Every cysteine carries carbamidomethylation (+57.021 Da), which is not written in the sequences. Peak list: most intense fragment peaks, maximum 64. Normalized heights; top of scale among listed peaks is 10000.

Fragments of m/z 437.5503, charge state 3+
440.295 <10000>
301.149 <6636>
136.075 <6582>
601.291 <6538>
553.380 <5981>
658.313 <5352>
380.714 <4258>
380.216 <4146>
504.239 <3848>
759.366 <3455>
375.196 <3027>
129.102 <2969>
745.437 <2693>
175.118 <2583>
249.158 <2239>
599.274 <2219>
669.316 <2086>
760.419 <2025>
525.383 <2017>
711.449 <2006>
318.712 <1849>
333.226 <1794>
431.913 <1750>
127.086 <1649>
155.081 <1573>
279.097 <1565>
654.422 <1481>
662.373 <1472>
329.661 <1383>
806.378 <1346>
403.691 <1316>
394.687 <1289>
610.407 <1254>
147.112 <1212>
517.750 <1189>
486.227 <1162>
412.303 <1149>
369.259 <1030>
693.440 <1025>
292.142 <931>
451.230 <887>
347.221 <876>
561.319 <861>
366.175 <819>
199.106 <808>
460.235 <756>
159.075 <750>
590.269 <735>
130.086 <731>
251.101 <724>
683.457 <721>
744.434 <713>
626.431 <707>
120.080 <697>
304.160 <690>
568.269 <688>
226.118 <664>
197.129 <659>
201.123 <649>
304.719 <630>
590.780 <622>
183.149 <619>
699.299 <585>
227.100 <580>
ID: LYDLHTSYGNK (99%)
Formula: C59H87N15O19
Calculated monoisotopic mass: 1309.6303 Da
Error: -0.9 ppm
Matched intensity: 27%
Order not fixed by the main ion series: S7-N10
Peak annotations:
- 129.10: y1-H2O
- 130.09: y1-NH3
- 136.08: Y immonium
- 147.11: y1
- 249.16: a2
- 301.15: y3-NH3
- 366.18: int. DLH
- 394.69: y7-H2O++
- 403.69: y7++
- 451.23: y8-H2O++
- 460.24: y8++
- 517.75: y9++
- 568.27: y5
- 590.27: y10-H2O++
- 599.27: y10++
- 669.32: y6
- 806.38: y7

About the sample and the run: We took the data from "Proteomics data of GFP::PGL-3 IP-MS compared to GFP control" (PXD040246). Species: Caenorhabditis elegans. The sample: material: embryos; treatment: heat stress (26 °C); extract: GFP-Trap immunoprecipitation. Proteins were subjected to digestion with trypsin. Which instrument and fragmentation? Orbitrap Exploris 480 and HCD.